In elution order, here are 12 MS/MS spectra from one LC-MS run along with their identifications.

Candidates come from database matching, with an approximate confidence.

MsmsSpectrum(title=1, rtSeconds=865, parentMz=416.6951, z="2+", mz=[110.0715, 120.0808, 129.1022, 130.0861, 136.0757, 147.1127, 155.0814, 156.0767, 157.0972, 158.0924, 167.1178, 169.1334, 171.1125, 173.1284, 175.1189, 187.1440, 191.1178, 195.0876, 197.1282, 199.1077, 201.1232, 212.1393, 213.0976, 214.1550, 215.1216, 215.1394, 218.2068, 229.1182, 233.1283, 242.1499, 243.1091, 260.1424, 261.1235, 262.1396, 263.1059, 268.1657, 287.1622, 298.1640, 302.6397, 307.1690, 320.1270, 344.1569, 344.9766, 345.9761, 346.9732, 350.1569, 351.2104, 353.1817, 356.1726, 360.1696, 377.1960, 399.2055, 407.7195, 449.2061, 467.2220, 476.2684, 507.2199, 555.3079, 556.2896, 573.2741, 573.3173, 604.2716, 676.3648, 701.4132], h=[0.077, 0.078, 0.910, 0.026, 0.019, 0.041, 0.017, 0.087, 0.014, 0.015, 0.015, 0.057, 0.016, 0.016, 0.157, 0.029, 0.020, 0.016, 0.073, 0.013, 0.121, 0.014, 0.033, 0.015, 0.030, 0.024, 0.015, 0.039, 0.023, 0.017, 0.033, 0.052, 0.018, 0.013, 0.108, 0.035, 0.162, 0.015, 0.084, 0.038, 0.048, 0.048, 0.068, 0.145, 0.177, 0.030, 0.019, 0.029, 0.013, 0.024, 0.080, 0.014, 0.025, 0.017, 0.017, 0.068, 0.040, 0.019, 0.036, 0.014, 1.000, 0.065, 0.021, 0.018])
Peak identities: 201.1232 -> a2 | 156.0767 -> y1 | 302.6397 -> y5++ | 110.0715 -> Imm-H | 604.2716 -> y5 | 344.1569 -> y3 | 507.2199 -> y4 | 229.1182 -> b2 | 243.1091 -> y2 | 136.0757 -> Imm-Y
Best match: VEPYTSH
How sure: strong, 90%
Mods: none; Formula: C37H53N9O13; Backbone bonds with an ion: 5 of 6; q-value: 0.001; Protein's organism: Phaffia rhodozyma; Observed mass: 831.376 Da

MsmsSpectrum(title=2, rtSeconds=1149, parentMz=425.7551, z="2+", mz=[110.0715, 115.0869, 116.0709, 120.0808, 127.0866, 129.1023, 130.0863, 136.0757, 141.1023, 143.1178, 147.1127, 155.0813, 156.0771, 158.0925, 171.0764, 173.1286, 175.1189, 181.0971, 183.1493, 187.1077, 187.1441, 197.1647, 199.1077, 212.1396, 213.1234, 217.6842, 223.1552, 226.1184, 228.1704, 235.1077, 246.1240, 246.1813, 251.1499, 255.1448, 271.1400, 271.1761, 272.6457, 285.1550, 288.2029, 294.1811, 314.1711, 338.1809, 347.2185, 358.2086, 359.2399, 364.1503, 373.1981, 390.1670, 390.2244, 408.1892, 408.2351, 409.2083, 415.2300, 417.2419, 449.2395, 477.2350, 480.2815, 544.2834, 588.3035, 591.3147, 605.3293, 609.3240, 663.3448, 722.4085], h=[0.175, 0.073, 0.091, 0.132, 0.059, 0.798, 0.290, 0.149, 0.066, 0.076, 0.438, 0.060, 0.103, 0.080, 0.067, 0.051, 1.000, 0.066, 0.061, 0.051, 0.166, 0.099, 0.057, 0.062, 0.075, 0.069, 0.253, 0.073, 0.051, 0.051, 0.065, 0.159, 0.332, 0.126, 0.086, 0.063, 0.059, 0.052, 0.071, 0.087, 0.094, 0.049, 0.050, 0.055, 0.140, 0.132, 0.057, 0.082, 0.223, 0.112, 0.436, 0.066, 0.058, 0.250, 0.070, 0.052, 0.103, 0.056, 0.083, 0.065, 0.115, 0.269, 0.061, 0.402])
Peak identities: 129.1023 -> y1-H2O | 147.1127 -> y1 | 722.4085 -> y6 | 130.0863 -> y1-NH3 | 609.3240 -> y5 | 417.2419 -> prec-NH3++ | 246.1813 -> y2 | 136.0757 -> Imm-Y | 364.1503 -> internal EAY | 605.3293 -> b5 | 480.2815 -> y4 | 314.1711 -> internal LEA | 588.3035 -> b5-NH3 | 213.1234 -> b4-NH3++ | 591.3147 -> y5-H2O | 477.2350 -> internal LEAY | 228.1704 -> y2-H2O
Best match: KLEAYVK
How sure: very strong, 99%
Mods: none; Formula: C40H67N9O11; Backbone bonds with an ion: 5 of 6; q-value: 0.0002; Protein's organism: Phaffia rhodozyma; Observed mass: 849.496 Da

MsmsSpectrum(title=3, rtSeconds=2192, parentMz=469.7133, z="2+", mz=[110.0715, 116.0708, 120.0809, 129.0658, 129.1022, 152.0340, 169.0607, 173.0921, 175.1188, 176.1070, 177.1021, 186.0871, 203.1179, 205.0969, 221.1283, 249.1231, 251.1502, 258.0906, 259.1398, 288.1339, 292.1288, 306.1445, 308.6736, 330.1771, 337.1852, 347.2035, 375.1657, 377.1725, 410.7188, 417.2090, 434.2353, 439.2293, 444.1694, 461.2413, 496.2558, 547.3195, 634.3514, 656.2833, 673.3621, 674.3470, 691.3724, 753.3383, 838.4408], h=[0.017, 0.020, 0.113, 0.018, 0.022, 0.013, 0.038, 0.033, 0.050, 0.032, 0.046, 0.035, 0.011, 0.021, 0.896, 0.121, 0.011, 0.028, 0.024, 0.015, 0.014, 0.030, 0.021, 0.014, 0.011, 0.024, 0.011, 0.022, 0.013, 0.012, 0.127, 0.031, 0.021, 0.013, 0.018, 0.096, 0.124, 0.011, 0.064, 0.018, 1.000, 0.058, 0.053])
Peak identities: 753.3383 -> y5 | 169.0607 -> b2-NH3 | 186.0871 -> b2 | 377.1725 -> y5++ | 129.1022 -> y1-H2O | 496.2558 -> y3 | 656.2833 -> y4
Best match: GQPC[+57.0215]WYK
How sure: strong, 90%
Mods: carbamidomethylation on C4; Formula: C43H59N11O11S; Backbone bonds with an ion: 3 of 6; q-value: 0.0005; Observed mass: 937.412 Da
Likely co-fragmented peptide: TFGSLSATR, 2+, precursor 470.25. Ions: 175.1188 -> y1 | 249.1231 -> b2 | 306.1445 -> b3 | 347.2035 -> y3 | 434.2353 -> y4 | 547.3195 -> y5 | 634.3514 -> y6 | 691.3724 -> y7 | 838.4408 -> y8

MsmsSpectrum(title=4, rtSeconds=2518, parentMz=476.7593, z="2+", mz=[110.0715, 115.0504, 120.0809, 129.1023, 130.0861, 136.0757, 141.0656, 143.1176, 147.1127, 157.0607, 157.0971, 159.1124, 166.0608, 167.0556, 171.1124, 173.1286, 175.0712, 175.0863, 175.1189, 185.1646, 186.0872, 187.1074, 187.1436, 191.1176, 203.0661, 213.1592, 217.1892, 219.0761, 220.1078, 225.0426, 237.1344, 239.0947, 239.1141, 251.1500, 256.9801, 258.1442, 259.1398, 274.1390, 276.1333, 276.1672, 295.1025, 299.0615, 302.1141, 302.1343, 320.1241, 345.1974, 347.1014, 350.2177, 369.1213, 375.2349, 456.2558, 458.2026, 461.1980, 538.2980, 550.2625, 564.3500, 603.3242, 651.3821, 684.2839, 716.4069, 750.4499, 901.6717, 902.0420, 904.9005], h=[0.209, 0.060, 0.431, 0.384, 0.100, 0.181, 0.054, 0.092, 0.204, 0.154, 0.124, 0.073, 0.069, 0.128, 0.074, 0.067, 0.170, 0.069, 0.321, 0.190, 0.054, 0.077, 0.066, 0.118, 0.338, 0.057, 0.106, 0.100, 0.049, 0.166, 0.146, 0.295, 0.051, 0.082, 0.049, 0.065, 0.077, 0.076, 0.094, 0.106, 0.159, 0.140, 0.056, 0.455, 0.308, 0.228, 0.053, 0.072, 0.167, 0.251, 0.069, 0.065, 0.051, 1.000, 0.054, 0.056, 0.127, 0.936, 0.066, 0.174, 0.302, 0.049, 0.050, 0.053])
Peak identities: 538.2980 -> y4 | 651.3821 -> y5 | 302.1343 -> b3 | 203.0661 -> b2 | 175.1189 -> y1 | 750.4499 -> y6 | 375.2349 -> y3 | 185.1646 -> internal VL-CO | 136.0757 -> Imm-Y | 175.0712 -> a2 | 276.1672 -> y2 | 259.1398 -> y2-NH3 | 274.1390 -> a3 | 213.1592 -> internal VL
Best match: SDVLYVTR
How sure: very strong, 99%
Mods: none; Formula: C42H69N11O14; Backbone bonds with an ion: 6 of 7; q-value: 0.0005; Protein's organism: Phaffia rhodozyma; Observed mass: 951.504 Da

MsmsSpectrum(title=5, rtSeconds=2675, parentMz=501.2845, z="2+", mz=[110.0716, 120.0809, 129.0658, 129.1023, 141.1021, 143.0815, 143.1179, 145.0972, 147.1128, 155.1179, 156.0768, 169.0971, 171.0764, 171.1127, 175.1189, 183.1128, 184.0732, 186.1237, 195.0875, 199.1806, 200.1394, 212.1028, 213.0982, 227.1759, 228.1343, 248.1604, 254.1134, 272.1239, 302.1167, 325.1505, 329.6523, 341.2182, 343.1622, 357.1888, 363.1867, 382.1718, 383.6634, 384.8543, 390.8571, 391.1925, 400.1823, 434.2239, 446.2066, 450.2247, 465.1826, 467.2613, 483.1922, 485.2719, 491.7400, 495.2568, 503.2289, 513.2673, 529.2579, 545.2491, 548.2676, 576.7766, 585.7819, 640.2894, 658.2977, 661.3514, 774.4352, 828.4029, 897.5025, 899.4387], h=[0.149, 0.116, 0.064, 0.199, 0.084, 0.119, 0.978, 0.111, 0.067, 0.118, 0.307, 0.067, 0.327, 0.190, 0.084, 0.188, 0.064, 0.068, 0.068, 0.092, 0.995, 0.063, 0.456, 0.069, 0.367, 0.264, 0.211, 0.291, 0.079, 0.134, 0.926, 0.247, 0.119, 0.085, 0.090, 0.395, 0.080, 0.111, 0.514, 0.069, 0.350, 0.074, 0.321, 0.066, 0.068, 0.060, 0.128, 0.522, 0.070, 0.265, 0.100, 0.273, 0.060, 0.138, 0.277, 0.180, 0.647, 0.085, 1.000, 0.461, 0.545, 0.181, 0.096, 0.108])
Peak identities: 200.1394 -> a2 | 774.4352 -> y7 | 661.3514 -> y6 | 228.1343 -> b2 | 548.2676 -> y5 | 248.1604 -> y2 | 341.2182 -> b3 | 129.1023 -> y1-H2O | 363.1867 -> y3 | 434.2239 -> y4 | 147.1128 -> y1
Best match: NLLINADTK
How sure: very strong, 99%
Mods: none; Formula: C43H76N12O15; Backbone bonds with an ion: 7 of 8; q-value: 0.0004; Protein's organism: Phaffia rhodozyma; Observed mass: 1000.554 Da

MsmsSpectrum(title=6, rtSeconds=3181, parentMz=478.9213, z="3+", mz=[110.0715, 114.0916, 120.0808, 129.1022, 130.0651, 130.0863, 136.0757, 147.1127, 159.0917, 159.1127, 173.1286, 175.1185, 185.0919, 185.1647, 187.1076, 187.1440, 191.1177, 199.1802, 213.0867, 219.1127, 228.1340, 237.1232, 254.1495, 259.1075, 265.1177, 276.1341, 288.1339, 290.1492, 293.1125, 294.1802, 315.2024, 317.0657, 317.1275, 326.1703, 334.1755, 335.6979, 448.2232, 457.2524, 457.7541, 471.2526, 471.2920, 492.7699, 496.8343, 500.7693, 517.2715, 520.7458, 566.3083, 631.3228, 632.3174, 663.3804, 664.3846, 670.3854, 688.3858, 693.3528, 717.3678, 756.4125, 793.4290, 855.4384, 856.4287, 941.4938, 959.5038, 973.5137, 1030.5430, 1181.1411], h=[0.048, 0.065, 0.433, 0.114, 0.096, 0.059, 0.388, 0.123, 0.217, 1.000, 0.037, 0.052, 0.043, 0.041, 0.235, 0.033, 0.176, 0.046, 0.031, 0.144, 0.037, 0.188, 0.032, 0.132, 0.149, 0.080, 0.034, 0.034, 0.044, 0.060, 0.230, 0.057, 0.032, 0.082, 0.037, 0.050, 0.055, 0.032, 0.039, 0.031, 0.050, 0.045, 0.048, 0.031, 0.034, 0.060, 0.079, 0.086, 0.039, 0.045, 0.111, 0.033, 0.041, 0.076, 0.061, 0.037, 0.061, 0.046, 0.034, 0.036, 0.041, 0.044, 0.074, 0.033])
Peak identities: 159.1127 -> a2 | 120.0808 -> Imm-F | 187.1076 -> b2 | 159.0917 -> Imm-W | 276.1341 -> y2 | 1030.5430 -> y8 | 717.3678 -> y6 | 959.5038 -> y7 | 334.1755 -> b3 | 941.4938 -> y7-H2O | 290.1492 -> internal FAA | 471.2526 -> y7-H2O++
Best match: SVFAAK[+114.0429]RPSTWA
How sure: very strong, 99%
Mods: a diglycine remnant of ubiquitin on K6; Formula: C65H99N19O18; Backbone bonds with an ion: 6 of 11; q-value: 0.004; Protein's organism: Phaffia rhodozyma; Observed mass: 1433.742 Da

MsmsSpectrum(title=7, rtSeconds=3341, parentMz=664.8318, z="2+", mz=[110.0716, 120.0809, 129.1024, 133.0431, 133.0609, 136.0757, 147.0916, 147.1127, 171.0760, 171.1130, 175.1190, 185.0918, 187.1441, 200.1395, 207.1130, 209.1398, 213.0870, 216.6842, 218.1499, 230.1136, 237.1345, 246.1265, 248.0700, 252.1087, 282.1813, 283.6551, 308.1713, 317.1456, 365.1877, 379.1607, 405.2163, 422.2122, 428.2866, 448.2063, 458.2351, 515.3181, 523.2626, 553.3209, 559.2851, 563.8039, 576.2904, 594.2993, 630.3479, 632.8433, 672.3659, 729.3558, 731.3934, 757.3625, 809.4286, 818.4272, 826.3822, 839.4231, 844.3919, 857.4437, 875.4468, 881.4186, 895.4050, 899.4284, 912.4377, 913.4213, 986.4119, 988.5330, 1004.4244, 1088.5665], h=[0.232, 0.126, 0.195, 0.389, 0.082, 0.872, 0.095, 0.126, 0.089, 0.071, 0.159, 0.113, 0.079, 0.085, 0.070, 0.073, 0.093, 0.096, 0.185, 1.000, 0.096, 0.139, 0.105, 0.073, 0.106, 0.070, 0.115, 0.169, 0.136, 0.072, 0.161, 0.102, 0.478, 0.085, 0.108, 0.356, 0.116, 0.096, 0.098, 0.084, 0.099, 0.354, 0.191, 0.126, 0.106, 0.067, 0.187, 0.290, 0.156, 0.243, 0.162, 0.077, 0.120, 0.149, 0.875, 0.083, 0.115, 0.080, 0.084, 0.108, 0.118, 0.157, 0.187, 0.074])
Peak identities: 110.0716 -> Imm-H | 405.2163 -> y7++ | 175.1190 -> y1 | 809.4286 -> y7 | 120.0809 -> Imm-F | 458.2351 -> y4 | 672.3659 -> y6 | 559.2851 -> y5 | 563.8039 -> y10++
Best match: SDGFIHLTPGER
How sure: strong, 90%
Mods: none; Formula: C58H89N17O19; Backbone bonds with an ion: 6 of 11; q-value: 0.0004; Protein's organism: Phaffia rhodozyma; Observed mass: 1327.649 Da
Likely co-fragmented peptide: GIHNTAYSC[+57.0215]LGSTDSPLAK, 3+, precursor 664.66. Ions: 147.1127 -> y1 | 171.1130 -> b2 | 218.1499 -> y2 | 308.1713 -> b3 | 422.2122 -> b4 | 428.2866 -> y4 | 515.3181 -> y5 | 523.2626 -> b5 | 594.2993 -> b6 | 630.3479 -> y6 | 731.3934 -> y7 | 757.3625 -> b7 | 818.4272 -> y8 | 844.3919 -> b8 | 875.4468 -> y9 | 988.5330 -> y10 | 1004.4244 -> b9

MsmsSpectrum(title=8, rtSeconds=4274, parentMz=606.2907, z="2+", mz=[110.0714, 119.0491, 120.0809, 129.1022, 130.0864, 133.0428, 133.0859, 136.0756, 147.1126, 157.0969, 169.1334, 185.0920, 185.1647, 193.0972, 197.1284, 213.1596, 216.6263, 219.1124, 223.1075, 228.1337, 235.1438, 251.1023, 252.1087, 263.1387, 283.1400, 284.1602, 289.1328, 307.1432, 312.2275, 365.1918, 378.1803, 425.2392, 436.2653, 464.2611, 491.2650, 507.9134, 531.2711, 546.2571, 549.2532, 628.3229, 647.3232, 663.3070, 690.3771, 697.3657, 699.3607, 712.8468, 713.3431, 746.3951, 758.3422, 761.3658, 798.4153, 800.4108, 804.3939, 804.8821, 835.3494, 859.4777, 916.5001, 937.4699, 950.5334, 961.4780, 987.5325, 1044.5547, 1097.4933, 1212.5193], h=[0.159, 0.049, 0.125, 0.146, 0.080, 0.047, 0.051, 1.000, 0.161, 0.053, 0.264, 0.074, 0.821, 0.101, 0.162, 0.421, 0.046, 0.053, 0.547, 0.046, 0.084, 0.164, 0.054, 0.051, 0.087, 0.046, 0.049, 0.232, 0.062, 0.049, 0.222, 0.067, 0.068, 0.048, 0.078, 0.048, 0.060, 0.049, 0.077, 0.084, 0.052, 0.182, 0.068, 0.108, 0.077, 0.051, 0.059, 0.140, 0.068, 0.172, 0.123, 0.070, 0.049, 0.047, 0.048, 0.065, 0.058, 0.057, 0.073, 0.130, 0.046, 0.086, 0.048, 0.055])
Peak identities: 136.0756 -> Imm-Y | 223.1075 -> a2 | 251.1023 -> b2 | 147.1126 -> y1 | 129.1022 -> y1-H2O | 961.4780 -> y8 | 120.0809 -> Imm-F | 798.4153 -> y7 | 697.3657 -> y6 | 130.0864 -> y1-NH3
Best match: SYYTGQFAFK
How sure: strong, 90%
Mods: none; Formula: C59H78N12O16; Backbone bonds with an ion: 4 of 9; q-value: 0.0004; Protein's organism: Phaffia rhodozyma; Observed mass: 1210.567 Da

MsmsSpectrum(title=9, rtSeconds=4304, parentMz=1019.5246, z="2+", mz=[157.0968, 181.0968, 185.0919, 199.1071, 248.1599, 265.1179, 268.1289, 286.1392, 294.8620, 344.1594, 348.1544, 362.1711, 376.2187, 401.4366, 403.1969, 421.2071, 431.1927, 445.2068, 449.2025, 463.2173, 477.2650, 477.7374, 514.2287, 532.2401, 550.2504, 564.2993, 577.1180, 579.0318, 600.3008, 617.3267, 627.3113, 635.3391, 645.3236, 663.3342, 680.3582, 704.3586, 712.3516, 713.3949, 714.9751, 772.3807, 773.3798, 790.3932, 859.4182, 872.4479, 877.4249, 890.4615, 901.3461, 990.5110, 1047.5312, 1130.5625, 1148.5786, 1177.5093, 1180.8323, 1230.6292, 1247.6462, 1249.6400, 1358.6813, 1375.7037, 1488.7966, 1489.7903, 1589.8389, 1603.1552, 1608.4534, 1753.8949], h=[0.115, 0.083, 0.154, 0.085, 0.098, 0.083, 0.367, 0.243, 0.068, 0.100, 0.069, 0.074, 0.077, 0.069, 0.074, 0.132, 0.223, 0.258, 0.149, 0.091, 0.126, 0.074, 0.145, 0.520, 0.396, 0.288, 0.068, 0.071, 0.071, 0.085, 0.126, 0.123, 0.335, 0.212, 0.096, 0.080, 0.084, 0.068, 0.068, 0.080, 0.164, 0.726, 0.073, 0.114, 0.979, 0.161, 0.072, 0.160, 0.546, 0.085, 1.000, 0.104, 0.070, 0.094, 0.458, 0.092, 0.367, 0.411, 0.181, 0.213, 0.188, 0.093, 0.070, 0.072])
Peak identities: 1148.5786 -> y11 | 877.4249 -> y8 | 790.3932 -> y7 | 1047.5312 -> y10 | 532.2401 -> b5-H2O | 1247.6462 -> y12 | 1375.7037 -> y13 | 550.2504 -> b5 | 1358.6813 -> y13-NH3 | 268.1289 -> b3-H2O | 645.3236 -> b6-H2O | 564.2993 -> y5 | 286.1392 -> b3 | 431.1927 -> b4-H2O | 1489.7903 -> y14 isotope | 663.3342 -> b6 | 1589.8389 -> y15 | 1488.7966 -> y14 | 773.3798 -> b7-H2O | 890.4615 -> b8 | 990.5110 -> y9 | 185.0919 -> b2 | 449.2025 -> b4 | 421.2071 -> a4 | 477.2650 -> y4 | 635.3391 -> a6 | 157.0968 -> a2 | 872.4479 -> b8-H2O | 344.1594 -> internal PTY-H2O | 248.1599 -> y2 | 1230.6292 -> b12-H2O | 463.2173 -> internal PTYT | 199.1071 -> internal PT | 1130.5625 -> y11-H2O | 265.1179 -> internal TY | 181.0968 -> internal PT-H2O | 704.3586 -> internal PTYTIQ | 772.3807 -> y7-H2O | 376.2187 -> y3 | 362.1711 -> internal PTY | 859.4182 -> y8-H2O
Best match: SPTYTIQVTGISPESTQTK
How sure: very strong, 99%
Mods: none; Formula: C88H144N22O33; Backbone bonds with an ion: 15 of 18; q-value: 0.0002; Protein's organism: Phaffia rhodozyma; Observed mass: 2037.035 Da

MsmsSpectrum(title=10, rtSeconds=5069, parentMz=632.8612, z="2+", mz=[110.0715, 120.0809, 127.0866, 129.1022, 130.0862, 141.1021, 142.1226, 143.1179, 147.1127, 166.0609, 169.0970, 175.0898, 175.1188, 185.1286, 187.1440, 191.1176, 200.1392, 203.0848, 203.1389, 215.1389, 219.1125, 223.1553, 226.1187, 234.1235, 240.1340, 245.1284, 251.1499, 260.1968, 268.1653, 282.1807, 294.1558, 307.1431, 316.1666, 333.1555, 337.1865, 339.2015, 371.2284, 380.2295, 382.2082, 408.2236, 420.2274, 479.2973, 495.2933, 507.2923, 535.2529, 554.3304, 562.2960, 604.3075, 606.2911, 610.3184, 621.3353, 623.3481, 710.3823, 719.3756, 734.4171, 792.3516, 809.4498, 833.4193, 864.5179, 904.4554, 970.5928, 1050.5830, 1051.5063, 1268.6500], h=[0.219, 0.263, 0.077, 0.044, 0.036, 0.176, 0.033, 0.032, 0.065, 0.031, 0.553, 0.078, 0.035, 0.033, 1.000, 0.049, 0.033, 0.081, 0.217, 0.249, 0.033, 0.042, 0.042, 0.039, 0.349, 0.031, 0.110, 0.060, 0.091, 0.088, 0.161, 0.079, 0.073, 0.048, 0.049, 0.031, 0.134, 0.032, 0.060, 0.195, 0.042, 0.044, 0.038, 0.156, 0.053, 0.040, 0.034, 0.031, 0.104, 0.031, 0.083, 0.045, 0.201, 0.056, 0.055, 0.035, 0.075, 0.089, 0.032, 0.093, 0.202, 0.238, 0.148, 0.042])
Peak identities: 187.1440 -> a2 | 215.1389 -> b2 | 1050.5830 -> y9 | 147.1127 -> y1 | 260.1968 -> y2 | 129.1022 -> y1-H2O | 130.0862 -> y1-NH3 | 864.5179 -> y7
Best match: TIGELQSYLLK
How sure: strong, 90%
Mods: none; Formula: C58H97N13O18; Backbone bonds with an ion: 4 of 10; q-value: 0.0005; Protein's organism: Phaffia rhodozyma; Observed mass: 1263.708 Da
Likely co-fragmented peptide: TIFANLADIC[+57.0215]K, 2+, precursor 633.33. Ions: 307.1431 -> y2 | 420.2274 -> y3 | 535.2529 -> y4 | 606.2911 -> y5 | 719.3756 -> y6 | 833.4193 -> y7 | 904.4554 -> y8

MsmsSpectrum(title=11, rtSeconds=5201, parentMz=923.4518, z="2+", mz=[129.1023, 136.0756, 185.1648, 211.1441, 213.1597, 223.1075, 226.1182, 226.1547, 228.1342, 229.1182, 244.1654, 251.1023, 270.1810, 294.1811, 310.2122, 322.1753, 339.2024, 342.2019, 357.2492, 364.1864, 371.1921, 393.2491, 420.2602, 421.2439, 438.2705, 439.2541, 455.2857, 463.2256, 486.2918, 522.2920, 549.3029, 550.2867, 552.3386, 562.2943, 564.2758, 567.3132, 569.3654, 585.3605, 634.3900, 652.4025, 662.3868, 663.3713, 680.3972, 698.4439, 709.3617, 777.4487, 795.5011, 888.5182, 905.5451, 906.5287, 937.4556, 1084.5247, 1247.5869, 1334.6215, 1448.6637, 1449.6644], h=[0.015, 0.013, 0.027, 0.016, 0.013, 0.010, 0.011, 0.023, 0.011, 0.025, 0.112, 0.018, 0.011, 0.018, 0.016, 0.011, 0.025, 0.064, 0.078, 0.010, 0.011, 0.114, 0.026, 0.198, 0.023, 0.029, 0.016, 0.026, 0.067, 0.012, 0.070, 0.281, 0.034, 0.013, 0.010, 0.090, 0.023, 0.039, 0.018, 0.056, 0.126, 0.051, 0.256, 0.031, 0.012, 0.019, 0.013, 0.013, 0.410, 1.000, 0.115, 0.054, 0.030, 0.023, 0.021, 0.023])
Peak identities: 937.4556 -> y8 | 1084.5247 -> y9 | 1247.5869 -> y10 | 463.2256 -> y4 | 1449.6644 -> y12 isotope | 1334.6215 -> y11 | 1448.6637 -> y12 | 136.0756 -> Imm-Y | 562.2943 -> y5 | 709.3617 -> y6 | 270.1810 -> b3
Best match: LGVQNSYFPMFVSNSR
How sure: strong, 90%
Mods: none; Formula: C83H124N22O24S; Backbone bonds with an ion: 9 of 15; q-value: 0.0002; Protein's organism: Phaffia rhodozyma; Observed mass: 1844.889 Da

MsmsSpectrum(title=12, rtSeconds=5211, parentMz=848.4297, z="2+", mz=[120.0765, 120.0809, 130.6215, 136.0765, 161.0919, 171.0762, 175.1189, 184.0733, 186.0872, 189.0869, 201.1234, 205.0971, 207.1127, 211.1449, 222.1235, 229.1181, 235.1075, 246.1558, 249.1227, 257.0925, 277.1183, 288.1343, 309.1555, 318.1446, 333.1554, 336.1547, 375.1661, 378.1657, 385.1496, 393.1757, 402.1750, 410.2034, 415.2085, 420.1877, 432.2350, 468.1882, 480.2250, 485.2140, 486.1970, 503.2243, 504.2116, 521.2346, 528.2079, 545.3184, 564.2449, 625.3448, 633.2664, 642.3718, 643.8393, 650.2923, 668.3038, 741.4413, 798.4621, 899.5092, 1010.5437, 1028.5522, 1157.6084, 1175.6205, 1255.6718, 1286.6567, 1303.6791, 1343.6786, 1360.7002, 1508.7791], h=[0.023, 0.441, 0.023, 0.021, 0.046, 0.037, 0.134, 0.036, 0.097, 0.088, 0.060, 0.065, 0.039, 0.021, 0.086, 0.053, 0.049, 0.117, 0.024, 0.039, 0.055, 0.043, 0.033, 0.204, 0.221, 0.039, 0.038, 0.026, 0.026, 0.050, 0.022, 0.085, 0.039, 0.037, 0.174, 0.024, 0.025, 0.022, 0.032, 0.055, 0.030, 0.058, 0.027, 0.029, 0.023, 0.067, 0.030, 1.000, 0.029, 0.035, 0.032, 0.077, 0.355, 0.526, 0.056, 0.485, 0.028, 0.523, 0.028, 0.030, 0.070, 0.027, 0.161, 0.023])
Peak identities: 642.3718 -> y5 | 899.5092 -> y8 | 1175.6205 -> y10 | 1028.5522 -> y9 | 120.0809 -> Imm-F | 798.4621 -> y7 | 333.1554 -> internal FGQ | 318.1446 -> b3-H2O | 432.2350 -> y3 | 1360.7002 -> y12 | 175.1189 -> y1 | 246.1558 -> y2 | 186.0872 -> internal GQ | 189.0869 -> b2 | 741.4413 -> y6 | 1303.6791 -> y11 | 625.3448 -> y5-NH3 | 205.0971 -> internal FG | 521.2346 -> b5 | 1010.5437 -> y9-H2O | 503.2243 -> b5-H2O | 277.1183 -> internal FE | 393.1757 -> b4 | 235.1075 -> internal SF | 161.0919 -> a2 | 207.1127 -> internal SF-CO | 336.1547 -> b3 | 415.2085 -> y3-NH3 | 375.1661 -> b4-H2O | 171.0762 -> b2-H2O | 420.1877 -> internal SFGQ | 650.2923 -> b6-H2O | 668.3038 -> b6 | 1286.6567 -> y11-NH3 | 504.2116 -> b5-NH3 | 545.3184 -> y4 | 1157.6084 -> y10-H2O | 1343.6786 -> y12-NH3 | 378.1657 -> internal FET | 480.2250 -> internal FGQF | 249.1227 -> internal FE-CO | 211.1449 -> internal PI
Best match: TSFGQFETGVPIWAR
How sure: very strong, 99%
Mods: none; Formula: C79H114N20O22; Backbone bonds with an ion: 13 of 14; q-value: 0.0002; Protein's organism: Phaffia rhodozyma; Observed mass: 1694.845 Da

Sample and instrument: organism=Phaffia rhodozyma. The study asks how the E3 ubiquitin ligase PTR1 regulates carotenoid, sterol and lipid metabolism in the astaxanthin-producing yeast Xanthophyllomyces dendrorhous. Ubiquitinated peptides from wild-type strain CBS 6938 cells were compared with those from a PTR1-disrupted mutant. Digested with trypsin. Run on Q Exactive HF-X, fragmented with HCD.